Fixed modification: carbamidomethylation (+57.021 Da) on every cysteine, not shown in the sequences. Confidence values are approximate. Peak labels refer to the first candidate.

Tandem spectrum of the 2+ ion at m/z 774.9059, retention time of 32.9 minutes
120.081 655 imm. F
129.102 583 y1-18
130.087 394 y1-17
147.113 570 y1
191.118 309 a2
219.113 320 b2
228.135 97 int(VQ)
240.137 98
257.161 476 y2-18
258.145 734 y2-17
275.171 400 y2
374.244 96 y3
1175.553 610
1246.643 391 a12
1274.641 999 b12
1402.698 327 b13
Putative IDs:
* FAEADERLTAAVQK | probable, 90%
Modifications: none; Chemical formula: C67H109N19O23; Precursor error: +1.9 ppm; Bond coverage: 4 of 13; Stretches of unproven order: F1-A2, E3-A11

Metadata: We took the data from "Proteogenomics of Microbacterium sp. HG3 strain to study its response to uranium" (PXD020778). The biological material was derived from Microbacterium sp. Digestion of the proteins employed trypsin. The instrument used was Q Exactive HF.